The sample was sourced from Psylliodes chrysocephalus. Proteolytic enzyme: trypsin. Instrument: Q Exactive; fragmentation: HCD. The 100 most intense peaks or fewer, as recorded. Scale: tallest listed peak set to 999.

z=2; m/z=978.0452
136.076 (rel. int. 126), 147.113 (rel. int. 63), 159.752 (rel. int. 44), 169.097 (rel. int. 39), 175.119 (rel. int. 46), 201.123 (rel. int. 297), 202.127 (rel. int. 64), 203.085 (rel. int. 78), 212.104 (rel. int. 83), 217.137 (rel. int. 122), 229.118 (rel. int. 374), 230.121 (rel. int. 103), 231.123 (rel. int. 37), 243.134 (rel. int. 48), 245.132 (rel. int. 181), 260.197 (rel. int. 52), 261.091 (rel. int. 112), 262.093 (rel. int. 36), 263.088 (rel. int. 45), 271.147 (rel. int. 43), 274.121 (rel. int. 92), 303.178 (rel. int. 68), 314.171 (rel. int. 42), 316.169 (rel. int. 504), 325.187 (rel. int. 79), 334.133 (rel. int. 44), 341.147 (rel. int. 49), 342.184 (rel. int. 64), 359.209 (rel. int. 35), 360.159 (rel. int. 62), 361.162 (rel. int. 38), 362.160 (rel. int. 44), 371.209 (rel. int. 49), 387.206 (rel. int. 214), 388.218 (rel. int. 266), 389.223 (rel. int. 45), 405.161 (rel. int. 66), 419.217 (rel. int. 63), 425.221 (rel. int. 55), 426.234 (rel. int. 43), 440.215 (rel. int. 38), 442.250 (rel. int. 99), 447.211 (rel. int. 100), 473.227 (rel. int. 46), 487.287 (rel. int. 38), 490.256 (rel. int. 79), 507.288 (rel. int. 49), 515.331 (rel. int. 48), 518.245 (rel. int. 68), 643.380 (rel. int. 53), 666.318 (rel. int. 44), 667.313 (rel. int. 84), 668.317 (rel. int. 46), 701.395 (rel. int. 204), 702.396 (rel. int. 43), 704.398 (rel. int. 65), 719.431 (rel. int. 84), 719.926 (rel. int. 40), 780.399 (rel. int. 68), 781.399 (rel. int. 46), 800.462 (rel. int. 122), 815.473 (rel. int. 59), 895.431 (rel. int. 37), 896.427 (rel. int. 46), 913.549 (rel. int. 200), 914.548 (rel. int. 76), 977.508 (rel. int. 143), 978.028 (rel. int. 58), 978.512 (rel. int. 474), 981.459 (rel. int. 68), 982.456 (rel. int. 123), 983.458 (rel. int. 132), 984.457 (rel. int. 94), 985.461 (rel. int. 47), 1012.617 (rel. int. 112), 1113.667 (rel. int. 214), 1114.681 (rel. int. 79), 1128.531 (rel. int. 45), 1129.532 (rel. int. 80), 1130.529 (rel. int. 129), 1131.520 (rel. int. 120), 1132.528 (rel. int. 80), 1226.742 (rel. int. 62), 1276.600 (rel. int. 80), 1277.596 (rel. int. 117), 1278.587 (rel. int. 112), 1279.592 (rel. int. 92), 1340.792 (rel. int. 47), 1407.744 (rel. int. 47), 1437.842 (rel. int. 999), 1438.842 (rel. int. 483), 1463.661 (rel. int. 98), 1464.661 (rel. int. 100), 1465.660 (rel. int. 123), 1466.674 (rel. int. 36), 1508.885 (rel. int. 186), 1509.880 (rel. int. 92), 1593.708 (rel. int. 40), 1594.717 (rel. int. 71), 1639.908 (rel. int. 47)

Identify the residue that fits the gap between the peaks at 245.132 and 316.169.
The spacing of 71.037 matches alanine (A), whose residue mass is 71.037.

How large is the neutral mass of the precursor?
Computed: 1954.076 Da. Method: (m/z − 1.00728) × 2.

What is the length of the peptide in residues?
Length: 19 residues.

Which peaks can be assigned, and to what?
175.119 y1
217.137 a2
245.132 b2
274.121 int. AMA
303.178 y3
316.169 b3
325.187 int. PNL
387.206 int. LAMA
419.217 a4
426.234 int. PNLT
447.211 b4
490.256 a5
515.331 y5
518.245 b5
701.395 y7
702.396 y7 iso1
719.431 y14(2+)
800.462 y8
913.549 y9
914.548 y9 iso1
1012.617 y10
1113.667 y11
1226.742 y12
1340.792 y13
1437.842 y14
1438.842 y14 iso1
1508.885 y15
1509.880 y15 iso1
1639.908 y16

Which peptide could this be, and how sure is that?
MLAMAPNLTVLVGELVGAR
Confidence: high

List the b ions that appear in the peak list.
b2, b3, b4 and b5.

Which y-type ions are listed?
y1, y3, y5, y7, y8, y9, y10, y11, y12, y13, y14, y15 and y16.

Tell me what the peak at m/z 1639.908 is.
m/z 1639.908 is y16: the last 16 residues (MAPNLTVLVGELVGAR), charge 1+.